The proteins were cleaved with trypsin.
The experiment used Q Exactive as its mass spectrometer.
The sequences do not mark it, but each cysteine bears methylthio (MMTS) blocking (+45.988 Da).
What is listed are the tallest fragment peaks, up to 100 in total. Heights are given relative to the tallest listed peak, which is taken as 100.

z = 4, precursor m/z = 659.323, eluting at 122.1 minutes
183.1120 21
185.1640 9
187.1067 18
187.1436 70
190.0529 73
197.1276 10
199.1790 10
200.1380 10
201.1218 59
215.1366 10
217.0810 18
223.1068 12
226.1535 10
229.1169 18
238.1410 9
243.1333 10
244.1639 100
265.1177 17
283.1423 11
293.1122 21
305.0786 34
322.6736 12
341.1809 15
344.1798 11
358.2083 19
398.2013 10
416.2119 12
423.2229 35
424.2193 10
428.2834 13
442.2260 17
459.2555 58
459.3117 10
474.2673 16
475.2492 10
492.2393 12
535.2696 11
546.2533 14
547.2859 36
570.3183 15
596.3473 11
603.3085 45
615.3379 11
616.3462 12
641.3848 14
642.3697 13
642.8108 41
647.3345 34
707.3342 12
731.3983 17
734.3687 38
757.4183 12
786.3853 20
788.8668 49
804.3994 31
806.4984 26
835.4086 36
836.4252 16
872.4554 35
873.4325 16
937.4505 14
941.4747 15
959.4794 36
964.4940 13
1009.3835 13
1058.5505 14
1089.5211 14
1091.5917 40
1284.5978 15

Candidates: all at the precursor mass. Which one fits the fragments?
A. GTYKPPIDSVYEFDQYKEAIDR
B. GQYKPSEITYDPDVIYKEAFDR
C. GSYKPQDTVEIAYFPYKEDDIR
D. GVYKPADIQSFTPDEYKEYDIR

A.

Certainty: high, 99%
Assignments: 322.6736 b6++ | 423.2229 int(PPID) | 474.2673 y4+ | 547.2859 b5+ | 603.3085 y5+ | 642.8108 y10++ | 707.3342 y11++ | 731.3983 y6+ | 757.4183 b7+ | 788.8668 y12++ | 872.4554 b8+ | 941.4747 b9-H2O+ | 959.4794 b9+ | 1058.5505 b10+